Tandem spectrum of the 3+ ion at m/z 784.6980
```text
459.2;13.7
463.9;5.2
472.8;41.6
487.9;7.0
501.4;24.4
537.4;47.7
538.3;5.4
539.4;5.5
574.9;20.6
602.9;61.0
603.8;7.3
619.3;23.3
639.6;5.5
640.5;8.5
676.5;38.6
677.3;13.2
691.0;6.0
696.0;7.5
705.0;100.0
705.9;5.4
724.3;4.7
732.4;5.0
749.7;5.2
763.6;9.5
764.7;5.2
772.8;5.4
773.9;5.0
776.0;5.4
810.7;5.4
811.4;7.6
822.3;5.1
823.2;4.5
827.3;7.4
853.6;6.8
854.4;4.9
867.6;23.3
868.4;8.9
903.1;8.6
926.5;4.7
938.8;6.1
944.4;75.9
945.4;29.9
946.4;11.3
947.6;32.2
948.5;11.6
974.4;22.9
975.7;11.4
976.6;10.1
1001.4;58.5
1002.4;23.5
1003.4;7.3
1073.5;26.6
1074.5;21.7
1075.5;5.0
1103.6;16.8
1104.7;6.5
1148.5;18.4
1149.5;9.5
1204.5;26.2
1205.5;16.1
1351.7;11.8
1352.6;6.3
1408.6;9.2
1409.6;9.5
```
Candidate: LH(cam)GDSPYFVMFGPDIC(cam)GPGTK
Estimated probability: 50%
Next best: LHGD(cam)SPYFVMFGPDIC(cam)GPGTK (confidence 25%)
Localization is not certain.
Measured neutral mass: 2351.072 Da
Peak assignments, taking the likeliest candidate:
459.2  y5
472.8  y9^2
487.9  b8^2
501.4  y10^2
537.4  b9^2
574.9  y11^2
602.9  b10^2
619.3  y6
640.5  y12^2
676.5  b11^2
696.0  b12-H2O^2
705.0  b12^2
732.4  y7
763.6  y14^2
827.3  b7
867.6  b15^2
926.5  y9-H2O
944.4  y9
945.4  y9 M+1
947.6  b16^2
974.4  b8
1001.4  y10
1002.4  y10 M+1
1073.5  b9
1074.5  b9 M+1
1103.6  b20^2
1148.5  y11
1149.5  y11 M+1
1204.5  b10
1205.5  b10 M+1
1351.7  b11
1352.6  b11 M+1
1408.6  b12
1409.6  b12 M+1

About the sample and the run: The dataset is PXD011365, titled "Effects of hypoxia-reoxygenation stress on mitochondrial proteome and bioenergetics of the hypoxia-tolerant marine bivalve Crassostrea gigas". The sample analysed here came from Magallana gigas. Sample details: material: gill mitochondria; extract: phosphoprotein-enriched mitochondrial proteins. Digestion was done with trypsin. MS2 resolution: low (0.5 m/z tolerance).